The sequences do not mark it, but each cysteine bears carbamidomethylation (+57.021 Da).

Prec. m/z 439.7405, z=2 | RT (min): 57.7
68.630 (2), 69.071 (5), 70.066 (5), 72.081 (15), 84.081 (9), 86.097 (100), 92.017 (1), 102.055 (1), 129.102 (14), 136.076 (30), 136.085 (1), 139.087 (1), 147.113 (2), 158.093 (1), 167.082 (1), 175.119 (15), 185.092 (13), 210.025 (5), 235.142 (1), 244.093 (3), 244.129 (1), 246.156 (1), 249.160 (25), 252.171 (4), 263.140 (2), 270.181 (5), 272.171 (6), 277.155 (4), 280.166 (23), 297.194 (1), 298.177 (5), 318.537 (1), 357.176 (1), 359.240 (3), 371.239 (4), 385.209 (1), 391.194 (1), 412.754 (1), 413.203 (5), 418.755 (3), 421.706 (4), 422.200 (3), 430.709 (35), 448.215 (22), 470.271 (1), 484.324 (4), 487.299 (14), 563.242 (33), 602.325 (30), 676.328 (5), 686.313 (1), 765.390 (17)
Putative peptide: IYDQLAR, 0.99
PTMs: none
Formula: C39H63N11O12
Monoisotopic mass: 877.4658 Da
Precursor error: +0.8 ppm
Bonds covered: 6 of 6
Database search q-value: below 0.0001
Organism: Drosophila melanogaster
Fragment annotation: 86.097 imm(L/I), 602.325 y5, 136.076 imm(Y), 249.160 a2, 765.390 y6, 175.119 y1, 487.299 y4, 277.155 b2, 359.240 y3, 244.093 internal DQ, 357.176 internal DQL, 158.093 y1-NH3, 246.156 y2, 470.271 y4-NH3

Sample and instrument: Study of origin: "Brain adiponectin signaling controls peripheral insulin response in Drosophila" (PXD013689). The sample was taken from Drosophila melanogaster. The proteins had been digested by trypsin. Instrument | Q Exactive.